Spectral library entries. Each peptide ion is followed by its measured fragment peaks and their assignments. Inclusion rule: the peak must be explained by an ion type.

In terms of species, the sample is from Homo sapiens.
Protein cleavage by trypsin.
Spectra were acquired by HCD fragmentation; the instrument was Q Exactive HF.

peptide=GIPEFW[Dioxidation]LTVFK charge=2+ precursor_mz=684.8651
120.081;100 imm F,
129.102;57 y1-H2O,
130.086;31 y1-NH3,
143.118;59 a2,
147.113;47 y1,
159.092;26 imm W,
171.112;16 b2,
276.170;10 y2-H2O,
294.181;43 y2,
374.170;14 internal PEF,
393.251;12 y3,
479.231;9 internal FW[Dioxidation]L,
494.300;14 y4,
495.189;8 internal EFW[Dioxidation],
580.276;9 internal FW[Dioxidation]LT,
592.240;21 internal PEFW[Dioxidation],
607.379;9 y5,
705.328;10 internal PEFW[Dioxidation]L,
825.446;8 y6,
972.522;22 y7,
1101.563;15 y8
Match confidence: fairly high, 90%

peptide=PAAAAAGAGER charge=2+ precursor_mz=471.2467
129.066;4 internal AG,
141.102;81 a2,
143.081;12 internal AA,
157.108;4 y1-H2O,
158.092;16 y1-NH3,
169.097;100 b2,
175.119;67 y1,
187.071;10 internal GE,
200.103;4 internal AAG,
214.118;11 internal AAA,
240.134;72 b3,
283.177;15 a4,
285.154;4 internal AAAA,
311.171;26 b4,
344.156;12 y3-NH3,
354.212;4 a5,
361.184;4 y3,
382.207;8 b5,
415.191;8 y4-NH3,
489.242;28 y5,
543.253;4 y6-NH3,
560.278;39 y6,
631.316;56 y7,
702.355;51 y8,
773.390;82 y9,
844.427;62 y10
Match confidence: high, 99%